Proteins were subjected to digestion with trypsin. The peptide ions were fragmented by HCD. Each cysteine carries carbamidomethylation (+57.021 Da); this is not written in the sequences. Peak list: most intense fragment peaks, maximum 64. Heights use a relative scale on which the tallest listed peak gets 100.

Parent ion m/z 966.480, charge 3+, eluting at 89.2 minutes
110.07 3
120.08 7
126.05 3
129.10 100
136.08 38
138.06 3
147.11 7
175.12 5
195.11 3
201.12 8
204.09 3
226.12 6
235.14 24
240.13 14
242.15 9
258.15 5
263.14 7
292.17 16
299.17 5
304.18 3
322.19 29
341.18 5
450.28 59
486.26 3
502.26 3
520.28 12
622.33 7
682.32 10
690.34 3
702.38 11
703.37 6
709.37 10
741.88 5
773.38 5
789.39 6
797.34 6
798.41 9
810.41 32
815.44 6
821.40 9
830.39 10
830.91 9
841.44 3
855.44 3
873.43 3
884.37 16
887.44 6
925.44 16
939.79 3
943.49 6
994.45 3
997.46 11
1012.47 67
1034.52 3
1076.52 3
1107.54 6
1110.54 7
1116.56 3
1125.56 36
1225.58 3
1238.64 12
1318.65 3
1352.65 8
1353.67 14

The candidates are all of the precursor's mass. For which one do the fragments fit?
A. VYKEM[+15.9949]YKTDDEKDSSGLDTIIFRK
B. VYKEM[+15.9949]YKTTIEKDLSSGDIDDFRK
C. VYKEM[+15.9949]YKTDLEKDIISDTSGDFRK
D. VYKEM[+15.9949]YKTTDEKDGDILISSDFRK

Option: C; peptide: VYKEM[+15.9949]YKTDLEKDIISDTSGDFRK. b and y ion matches: 6 for A, 6 for B, 15 for C and 6 for D.

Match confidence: very strong
Assigned peaks: 129.10: y1-H2O; 1012.47: y9; 450.28: y3; 136.08: imm Y; 1125.56: y10; 810.41: y7; 235.14: a2; 925.44: y8; 292.17: int. YK; 1353.67: y12; 240.13: int. KE-H2O; 1238.64: y11; 520.28: b4; 830.39: b6; 709.37: y6; 821.40: b13-H2O(2+); 201.12: int. IS; 147.11: y1; 622.33: y5; 120.08: imm F; 263.14: b2; 1110.54: b9-CH4SO; 943.49: b15(2+); 1107.54: y10-H2O; 258.15: int. KE; 1034.52: y18(2+); 994.45: y9-H2O; 502.26: b4-H2O; 304.18: int. FR; 486.26: int. DLEK